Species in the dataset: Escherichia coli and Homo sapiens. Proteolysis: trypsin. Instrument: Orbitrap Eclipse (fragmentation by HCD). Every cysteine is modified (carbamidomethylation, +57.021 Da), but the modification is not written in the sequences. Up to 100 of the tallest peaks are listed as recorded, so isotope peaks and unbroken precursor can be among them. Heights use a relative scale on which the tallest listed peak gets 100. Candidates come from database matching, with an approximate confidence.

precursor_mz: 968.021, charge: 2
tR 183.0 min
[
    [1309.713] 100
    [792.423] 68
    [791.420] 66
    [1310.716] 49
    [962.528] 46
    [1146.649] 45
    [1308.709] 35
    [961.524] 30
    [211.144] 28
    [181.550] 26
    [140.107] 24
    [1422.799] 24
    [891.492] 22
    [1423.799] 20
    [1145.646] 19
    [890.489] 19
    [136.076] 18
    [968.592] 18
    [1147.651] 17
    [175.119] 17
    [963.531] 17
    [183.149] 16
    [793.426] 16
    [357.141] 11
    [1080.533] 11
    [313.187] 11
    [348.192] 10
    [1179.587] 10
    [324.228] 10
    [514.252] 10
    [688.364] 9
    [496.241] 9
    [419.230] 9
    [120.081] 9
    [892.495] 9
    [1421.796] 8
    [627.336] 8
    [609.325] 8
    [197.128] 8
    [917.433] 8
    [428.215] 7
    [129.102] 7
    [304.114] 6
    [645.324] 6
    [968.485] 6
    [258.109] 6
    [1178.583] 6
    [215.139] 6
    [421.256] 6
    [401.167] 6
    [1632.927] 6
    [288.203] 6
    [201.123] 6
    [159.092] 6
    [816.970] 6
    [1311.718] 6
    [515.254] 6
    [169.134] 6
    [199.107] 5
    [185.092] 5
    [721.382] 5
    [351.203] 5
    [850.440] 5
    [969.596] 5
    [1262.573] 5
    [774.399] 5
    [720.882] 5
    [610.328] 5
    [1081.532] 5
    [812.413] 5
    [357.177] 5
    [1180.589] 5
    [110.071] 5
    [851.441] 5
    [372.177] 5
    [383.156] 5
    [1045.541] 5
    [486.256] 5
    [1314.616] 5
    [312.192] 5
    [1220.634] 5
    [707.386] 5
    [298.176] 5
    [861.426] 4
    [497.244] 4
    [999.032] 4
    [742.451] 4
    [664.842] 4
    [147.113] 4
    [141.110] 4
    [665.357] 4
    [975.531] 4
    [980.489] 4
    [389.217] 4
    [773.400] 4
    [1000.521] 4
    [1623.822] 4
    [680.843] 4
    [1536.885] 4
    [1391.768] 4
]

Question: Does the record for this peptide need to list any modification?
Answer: Yes, list propionylation on K8.

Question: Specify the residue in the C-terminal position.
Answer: R = arginine.

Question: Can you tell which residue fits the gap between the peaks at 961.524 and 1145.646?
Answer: A gap of 184.122 fits lysine (K) with propionylation, residue mass 184.121.

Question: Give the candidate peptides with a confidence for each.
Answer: SDTPLIYK(prop)AVPSWFVR 90%

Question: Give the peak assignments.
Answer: 175.119: y1; 421.256: y3; 791.420: y6; 890.489: y7; 961.524: y8; 1145.646: y9; 1308.709: y10; 1421.796: y11; 304.114: b3; 401.167: b4; 514.252: b5; 627.336: b6; 774.399: y6-NH3; 383.156: b4-H2O; 496.241: b5-H2O; 609.325: b6-H2O; 486.256: a5; 312.192: internal TPL; 324.228: internal PLI; 419.230: internal YK(prop)A; 742.451: internal PLIYK(prop)A; 120.081: immonium F; 136.076: immonium Y; 159.092: immonium W; 497.244: b5-H2O 13C; 515.254: b5 13C; 610.328: b6-H2O 13C